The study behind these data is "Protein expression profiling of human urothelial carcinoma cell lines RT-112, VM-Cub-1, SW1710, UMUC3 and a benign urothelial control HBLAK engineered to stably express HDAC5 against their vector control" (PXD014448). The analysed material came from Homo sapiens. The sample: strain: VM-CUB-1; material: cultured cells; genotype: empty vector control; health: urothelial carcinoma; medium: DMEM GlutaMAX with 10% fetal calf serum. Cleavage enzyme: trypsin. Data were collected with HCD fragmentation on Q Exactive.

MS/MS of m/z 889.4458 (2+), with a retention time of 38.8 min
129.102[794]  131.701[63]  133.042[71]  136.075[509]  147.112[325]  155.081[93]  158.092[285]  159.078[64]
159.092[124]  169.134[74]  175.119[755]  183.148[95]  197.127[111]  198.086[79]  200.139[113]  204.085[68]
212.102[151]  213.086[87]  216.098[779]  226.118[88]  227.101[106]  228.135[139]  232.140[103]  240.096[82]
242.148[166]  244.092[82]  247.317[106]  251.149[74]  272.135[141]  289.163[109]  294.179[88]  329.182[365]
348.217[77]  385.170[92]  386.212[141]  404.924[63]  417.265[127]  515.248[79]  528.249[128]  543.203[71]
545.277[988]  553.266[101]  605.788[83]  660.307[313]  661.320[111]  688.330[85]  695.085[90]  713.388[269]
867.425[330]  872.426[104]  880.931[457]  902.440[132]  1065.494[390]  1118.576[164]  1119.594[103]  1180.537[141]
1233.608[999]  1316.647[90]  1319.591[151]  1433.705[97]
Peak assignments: 136.075 (imm Y) | 158.092 (y1-NH3) | 175.119 (y1) | 198.086 (b2-H2O) | 200.139 (internal-NI-CO) | 216.098 (b2) | 228.135 (internal-NI) | 232.140 (y2) | 244.092 (internal-DQ) | 272.135 (y3-NH3) | 289.163 (y3) | 329.182 (b3) | 528.249 (y5-NH3) | 545.277 (y5) | 660.307 (y6) | 713.388 (b6) | 880.931 (precursor-NH3(2+)) | 902.440 (y8) | 1065.494 (y9) | 1118.576 (b9) | 1180.537 (y10) | 1233.608 (b10) | 1319.591 (y11-NH3)
Putative peptide: TNIIRDYLEDQQGGR
ID confidence: 0.99
Mods: none
Chemical formula: C74H120N24O27
Calculated mass: 1776.8755 Da
Mass error: +0.9 ppm
Explained intensity: 62%
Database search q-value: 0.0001
Protein: Squalene synthase (FDFT1, P37268)
Protein positions: 214-228
Neutral mass: 1776.877 Da
Order taken from the database: T1-N2, I4-R5, L8-E9